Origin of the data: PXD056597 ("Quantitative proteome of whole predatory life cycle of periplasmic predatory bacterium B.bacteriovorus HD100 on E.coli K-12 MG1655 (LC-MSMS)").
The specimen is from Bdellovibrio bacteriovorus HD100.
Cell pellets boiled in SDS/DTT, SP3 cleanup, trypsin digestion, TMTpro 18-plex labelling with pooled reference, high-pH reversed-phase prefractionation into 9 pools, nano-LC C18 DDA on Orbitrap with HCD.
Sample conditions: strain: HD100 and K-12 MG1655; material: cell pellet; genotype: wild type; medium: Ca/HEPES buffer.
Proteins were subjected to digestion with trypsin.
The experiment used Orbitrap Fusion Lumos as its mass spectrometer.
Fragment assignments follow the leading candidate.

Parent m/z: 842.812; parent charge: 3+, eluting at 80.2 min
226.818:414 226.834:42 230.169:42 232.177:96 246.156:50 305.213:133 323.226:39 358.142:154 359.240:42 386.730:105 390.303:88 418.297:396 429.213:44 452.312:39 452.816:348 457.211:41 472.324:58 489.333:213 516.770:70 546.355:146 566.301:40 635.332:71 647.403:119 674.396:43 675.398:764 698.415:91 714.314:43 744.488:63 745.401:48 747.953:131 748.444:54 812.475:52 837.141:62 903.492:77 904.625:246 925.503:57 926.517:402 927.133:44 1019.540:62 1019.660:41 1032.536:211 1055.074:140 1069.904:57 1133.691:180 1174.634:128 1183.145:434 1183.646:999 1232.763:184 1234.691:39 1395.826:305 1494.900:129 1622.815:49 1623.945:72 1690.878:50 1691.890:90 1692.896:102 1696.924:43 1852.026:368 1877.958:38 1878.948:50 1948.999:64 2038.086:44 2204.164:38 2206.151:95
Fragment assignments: 246.156 -> y2, 359.240 -> y3, 472.324 -> y4, 904.625 -> y5, 452.816 -> y5^2, 1019.660 -> y6, 1133.691 -> y7, 1232.763 -> y8, 1395.826 -> y9, 698.415 -> y9^2, 1494.900 -> y10, 747.953 -> y10^2, 1623.945 -> y11, 812.475 -> y11^2, 1852.026 -> y13, 926.517 -> y13^2, 2038.086 -> y15, 1019.540 -> y15^2, 1055.074 -> y16^2, 418.297 -> b1, 489.333 -> b2, 546.355 -> b3, 675.398 -> b4, 903.492 -> b6, 1032.536 -> b7, 1622.815 -> b12, 390.303 -> a1, 647.403 -> a4, 837.141 -> precursor-17^3, 358.142 -> int(EPM), 457.211 -> int(PMEV), 305.213 -> intact tag
Likeliest peptide: (tmtpro)-LAGEPMEVYVNDK(tmtpro)LIAR
P(correct): 0.99
Calculated mass: 2525.4173 Da
Intensity explained: 60%
Bond coverage: 14 of 16
Protein match: Flagellar motor switch protein FliN (fliN, Q6MI47)
Location: 78-94
Species: Bdellovibrio bacteriovorus
Measured neutral mass: 2525.414 Da
Residues whose order the peaks leave open: P5-M6, A16-R17